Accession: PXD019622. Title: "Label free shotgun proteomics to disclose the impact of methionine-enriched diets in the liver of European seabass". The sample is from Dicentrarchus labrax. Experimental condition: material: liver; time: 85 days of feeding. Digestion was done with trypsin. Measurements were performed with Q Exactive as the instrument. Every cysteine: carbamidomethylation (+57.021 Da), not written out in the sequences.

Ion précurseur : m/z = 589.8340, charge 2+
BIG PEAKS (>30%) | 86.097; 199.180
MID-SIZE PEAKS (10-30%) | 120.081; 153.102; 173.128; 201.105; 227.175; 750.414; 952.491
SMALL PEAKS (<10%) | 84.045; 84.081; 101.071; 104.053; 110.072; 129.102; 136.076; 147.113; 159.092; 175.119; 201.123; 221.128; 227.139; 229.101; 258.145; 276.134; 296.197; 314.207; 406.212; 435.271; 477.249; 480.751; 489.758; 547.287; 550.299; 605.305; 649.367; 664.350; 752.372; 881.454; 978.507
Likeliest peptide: IISLFQAMQK, 99%
Modifications: none
Theoretical neutral mass: 1177.6529 Da
Error: +0.5 ppm
Intensity explained: 64%
Bond coverage: 7 of 9
Observed mass: 1177.653 Da
Residues whose order the peaks leave open: M8-Q9
Assigned peaks:
- imm. Q-NH3, 84.05
- imm. K-NH3, 84.08
- imm. L/I, 86.10
- imm. Q, 101.07
- imm. M, 104.05
- imm. F, 120.08
- y1-H2O, 129.10
- y1, 147.11
- internal IS-CO, 173.13
- a2, 199.18
- internal IS, 201.12
- b2, 227.18
- y2-NH3, 258.15
- internal FQ, 276.13
- b3-H2O, 296.20
- b3, 314.21
- y3, 406.21
- y4, 477.25
- y5, 605.31
- y6, 752.37
- y8, 952.49